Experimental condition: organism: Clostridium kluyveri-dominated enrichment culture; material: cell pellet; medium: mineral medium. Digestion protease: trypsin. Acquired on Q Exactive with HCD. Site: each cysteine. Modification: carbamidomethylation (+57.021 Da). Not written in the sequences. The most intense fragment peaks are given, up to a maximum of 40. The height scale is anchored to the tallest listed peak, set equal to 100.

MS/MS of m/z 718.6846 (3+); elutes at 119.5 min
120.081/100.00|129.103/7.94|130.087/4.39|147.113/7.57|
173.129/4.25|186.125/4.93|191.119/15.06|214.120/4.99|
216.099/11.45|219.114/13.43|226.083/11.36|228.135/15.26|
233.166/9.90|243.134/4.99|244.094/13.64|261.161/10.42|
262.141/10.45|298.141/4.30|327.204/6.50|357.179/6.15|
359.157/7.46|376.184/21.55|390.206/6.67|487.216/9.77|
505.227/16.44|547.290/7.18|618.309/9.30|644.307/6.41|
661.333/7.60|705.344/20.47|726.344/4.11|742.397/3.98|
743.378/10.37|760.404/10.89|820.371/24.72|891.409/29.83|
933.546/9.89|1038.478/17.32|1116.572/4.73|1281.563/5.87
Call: FATNLNVLNEFADSLENDK
P(correct): 99%
Not ruled out: none
Modified residues: none
Molecular formula: C94H144N24O34
Error: +2.0 ppm
Share of listed intensity explained: 90%
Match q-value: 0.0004
Order not fixed by the main ion series: F1-A2, T3-L5, N9-E10
Ion assignments: F immonium at 120.081 | y(1)-18 at 129.103 | y(1)-17 at 130.087 | y(1) at 147.113 | internal-NV-28 at 186.125 | a(2) at 191.119 | internal-NV at 214.120 | internal-TN at 216.099 | b(2) at 219.114 | internal-NE-18 at 226.083 | internal-NL at 228.135 | internal-LE at 243.134 | internal-NE at 244.094 | y(2) at 262.141 | internal-LNV at 327.204 | internal-LNE at 357.179 | y(3)-17 at 359.157 | y(3) at 376.184 | y(4)-18 at 487.216 | y(4) at 505.227 | b(5) at 547.290 | y(5) at 618.309 | b(6)-17 at 644.307 | b(6) at 661.333 | y(6) at 705.344 | b(7)-18 at 742.397 | b(7)-17 at 743.378 | b(7) at 760.404 | y(7) at 820.371 | y(8) at 891.409 | y(9) at 1038.478 | b(10) at 1116.572 | y(11) at 1281.563